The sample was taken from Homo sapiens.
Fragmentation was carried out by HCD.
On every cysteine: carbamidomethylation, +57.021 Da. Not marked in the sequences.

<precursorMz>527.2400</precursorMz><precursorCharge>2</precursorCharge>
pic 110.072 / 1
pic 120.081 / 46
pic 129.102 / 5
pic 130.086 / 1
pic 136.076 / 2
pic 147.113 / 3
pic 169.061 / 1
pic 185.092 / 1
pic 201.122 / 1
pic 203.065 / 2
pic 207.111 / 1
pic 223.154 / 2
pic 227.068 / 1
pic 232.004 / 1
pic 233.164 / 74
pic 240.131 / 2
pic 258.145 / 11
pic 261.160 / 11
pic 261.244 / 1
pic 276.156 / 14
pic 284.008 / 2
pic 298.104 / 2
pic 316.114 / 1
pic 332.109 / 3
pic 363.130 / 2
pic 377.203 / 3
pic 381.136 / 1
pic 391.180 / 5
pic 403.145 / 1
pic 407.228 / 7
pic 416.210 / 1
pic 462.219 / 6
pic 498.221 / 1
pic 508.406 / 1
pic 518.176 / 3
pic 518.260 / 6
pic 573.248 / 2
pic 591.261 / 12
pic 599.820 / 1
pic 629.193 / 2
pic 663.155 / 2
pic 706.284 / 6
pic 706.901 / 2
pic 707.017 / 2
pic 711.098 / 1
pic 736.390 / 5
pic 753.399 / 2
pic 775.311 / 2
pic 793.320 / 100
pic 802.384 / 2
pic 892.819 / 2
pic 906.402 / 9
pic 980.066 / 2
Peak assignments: 147.11 (y1), 276.16 (y2), 391.18 (y3), 462.22 (y4), 591.26 (y5), 706.28 (y6), 793.32 (y7), 906.40 (y8), 261.16 (b2), 129.10 (y1-H2O), 130.09 (y1-NH3), 258.15 (y2-H2O), 573.25 (y5-H2O), 775.31 (y7-H2O), 233.16 (a2), 201.12 (internal IS), 203.07 (internal SD), 298.10 (internal DEA-H2O), 316.11 (internal DEA), 332.11 (internal SDE), 403.15 (internal SDEA), 120.08 (imm. F)
Candidate: FISDEADEK [99%]
Modified residues: none; Formula: C45H68N10O19; Calculated mass: 1052.4662 Da; Explained intensity: 83%; Cleavages seen: 8 of 8; Observed mass: 1052.465 Da